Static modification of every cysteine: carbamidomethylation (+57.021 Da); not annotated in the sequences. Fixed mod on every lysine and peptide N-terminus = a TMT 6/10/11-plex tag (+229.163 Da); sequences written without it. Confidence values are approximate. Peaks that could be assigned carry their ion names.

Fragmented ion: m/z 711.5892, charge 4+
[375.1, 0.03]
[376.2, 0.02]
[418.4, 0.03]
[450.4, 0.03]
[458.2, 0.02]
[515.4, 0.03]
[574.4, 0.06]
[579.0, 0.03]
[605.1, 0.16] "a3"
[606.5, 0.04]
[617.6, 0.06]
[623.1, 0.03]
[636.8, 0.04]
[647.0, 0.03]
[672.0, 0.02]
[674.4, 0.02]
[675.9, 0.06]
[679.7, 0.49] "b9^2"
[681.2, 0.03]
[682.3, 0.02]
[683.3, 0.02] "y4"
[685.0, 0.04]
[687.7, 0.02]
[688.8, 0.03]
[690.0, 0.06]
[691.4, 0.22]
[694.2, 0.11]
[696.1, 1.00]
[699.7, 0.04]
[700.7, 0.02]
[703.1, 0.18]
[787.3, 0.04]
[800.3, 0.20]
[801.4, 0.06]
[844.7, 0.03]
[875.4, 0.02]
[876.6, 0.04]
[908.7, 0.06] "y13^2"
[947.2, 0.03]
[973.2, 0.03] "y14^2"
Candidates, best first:
#1 QM(ox)QEHEQDSELREQM(ox)SGYK, very strong, 99%
Modified residues: oxidation on M2 and oxidation on M15; Calculated monoisotopic mass: 2842.3268 Da; Intensity explained: 21%; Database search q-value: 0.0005; Protein: Serine/threonine-protein kinase TAO1 (TAOK1, Q7L7X3); Measured neutral mass: 2842.328 Da

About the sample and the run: The biological material was derived from Homo sapiens. Sample conditions: run type: fraction series; material: hiPSC-derived pancreatic endocrine cells and adult pancreatic islets (mixed in TMT pool); extract: basic pH reversed-phase peptide fraction. Peptides were produced with trypsin as the protease. Instrument and fragmentation method: Orbitrap Fusion, CID. Fragment tolerance: 0.5 m/z.